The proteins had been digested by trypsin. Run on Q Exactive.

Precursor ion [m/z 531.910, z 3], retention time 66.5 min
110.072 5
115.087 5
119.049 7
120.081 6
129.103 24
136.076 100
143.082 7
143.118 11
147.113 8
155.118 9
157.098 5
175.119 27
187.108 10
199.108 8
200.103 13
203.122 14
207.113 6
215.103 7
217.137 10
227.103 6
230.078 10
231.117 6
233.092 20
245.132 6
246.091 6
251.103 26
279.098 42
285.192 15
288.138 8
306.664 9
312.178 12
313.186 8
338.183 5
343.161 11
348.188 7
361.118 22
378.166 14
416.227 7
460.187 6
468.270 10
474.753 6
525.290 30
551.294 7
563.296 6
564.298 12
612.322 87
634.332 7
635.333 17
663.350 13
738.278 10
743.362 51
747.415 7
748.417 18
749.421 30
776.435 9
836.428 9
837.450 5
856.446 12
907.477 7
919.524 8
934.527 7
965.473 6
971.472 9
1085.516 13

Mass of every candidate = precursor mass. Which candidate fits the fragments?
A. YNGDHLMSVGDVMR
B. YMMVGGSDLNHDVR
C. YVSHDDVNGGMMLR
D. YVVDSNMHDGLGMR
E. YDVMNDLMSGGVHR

Final answer: E, YDVMNDLMSGGVHR. Matches (b and y ions) = 2 for A, 1 for B, 1 for C, 1 for D and 13 for E.

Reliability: secure, 99%
Peaks accounted for: [(175.119, "y1"), (312.178, "y2"), (468.270, "y4"), (525.290, "y5"), (612.322, "y6"), (306.664, "y6++"), (743.362, "y7"), (856.446, "y8"), (971.472, "y9"), (1085.516, "y10"), (279.098, "b2"), (378.166, "b3"), (738.278, "b6"), (251.103, "a2"), (129.103, "int. GV-CO"), (157.098, "int. GV"), (187.108, "int. DV-CO"), (203.122, "int. VM-CO"), (215.103, "int. DV"), (217.137, "int. LM-CO"), (230.078, "int. ND"), (231.117, "int. VM"), (245.132, "int. LM"), (246.091, "int. MN"), (343.161, "int. NDL"), (361.118, "int. MND"), (460.187, "int. DVMN"), (110.072, "immonium H"), (136.076, "immonium Y")]